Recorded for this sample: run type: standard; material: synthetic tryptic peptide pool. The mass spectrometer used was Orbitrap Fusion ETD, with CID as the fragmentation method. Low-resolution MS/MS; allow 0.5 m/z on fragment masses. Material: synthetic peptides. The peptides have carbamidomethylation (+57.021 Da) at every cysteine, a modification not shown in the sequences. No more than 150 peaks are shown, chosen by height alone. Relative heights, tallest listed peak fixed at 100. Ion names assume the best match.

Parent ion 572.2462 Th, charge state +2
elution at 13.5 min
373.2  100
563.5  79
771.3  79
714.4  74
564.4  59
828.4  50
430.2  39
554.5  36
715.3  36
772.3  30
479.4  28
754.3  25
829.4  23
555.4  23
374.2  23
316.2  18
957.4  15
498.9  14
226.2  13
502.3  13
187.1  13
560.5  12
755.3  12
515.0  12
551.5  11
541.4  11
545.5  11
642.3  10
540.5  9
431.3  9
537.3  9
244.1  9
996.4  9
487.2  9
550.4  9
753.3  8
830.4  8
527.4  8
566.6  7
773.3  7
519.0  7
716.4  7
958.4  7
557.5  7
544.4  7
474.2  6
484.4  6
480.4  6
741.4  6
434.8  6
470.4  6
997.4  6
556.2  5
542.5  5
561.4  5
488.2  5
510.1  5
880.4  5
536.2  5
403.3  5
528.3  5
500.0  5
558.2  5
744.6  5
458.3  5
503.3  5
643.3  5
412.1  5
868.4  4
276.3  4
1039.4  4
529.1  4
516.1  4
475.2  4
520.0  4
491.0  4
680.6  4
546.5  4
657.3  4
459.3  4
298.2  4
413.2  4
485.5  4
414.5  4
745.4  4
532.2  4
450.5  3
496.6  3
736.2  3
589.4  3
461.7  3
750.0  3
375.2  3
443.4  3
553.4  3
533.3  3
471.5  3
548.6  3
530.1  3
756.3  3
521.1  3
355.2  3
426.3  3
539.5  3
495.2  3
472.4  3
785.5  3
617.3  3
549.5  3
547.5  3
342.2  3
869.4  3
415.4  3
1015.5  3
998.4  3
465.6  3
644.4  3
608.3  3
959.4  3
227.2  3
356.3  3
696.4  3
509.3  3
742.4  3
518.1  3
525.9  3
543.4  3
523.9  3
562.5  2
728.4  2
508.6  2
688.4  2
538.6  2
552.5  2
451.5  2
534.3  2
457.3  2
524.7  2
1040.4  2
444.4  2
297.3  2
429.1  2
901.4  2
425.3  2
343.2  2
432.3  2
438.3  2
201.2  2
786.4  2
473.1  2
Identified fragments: 373.2 = y3; 563.5 = precursor-H2O++; 771.3 = b7; 714.4 = y6; 828.4 = y7; 430.2 = b4; 715.3 = y6 iso1; 772.3 = b7 iso1; 479.4 = y8++; 754.3 = b7-NH3; 829.4 = y7 iso1; 374.2 = y3 iso1; 316.2 = b3; 957.4 = y8; 498.9 = b9++; 502.3 = y4; 187.1 = b2; 755.3 = b7-NH3 iso1; 515.0 = y9++; 642.3 = b6; 431.3 = b4 iso1; 996.4 = b9; 753.3 = b7-H2O; 958.4 = y8 iso1; 997.4 = b9 iso1; 503.3 = y4 iso1; 643.3 = b6 iso1; 412.1 = b4-H2O; 868.4 = b8; 276.3 = y2; 298.2 = b3-H2O; 355.2 = y3-H2O; 617.3 = y5; 869.4 = b8 iso1; 696.4 = y6-H2O
Best match: DAENPDEPKE
Probability: 0.99
Other contenders: none close
Mass error: +4.4 ppm
Share of listed intensity explained: 56%
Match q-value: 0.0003
Neutral mass: 1142.478 Da
Specificity: one end was not made by the enzyme
Residues whose order the peaks leave open: none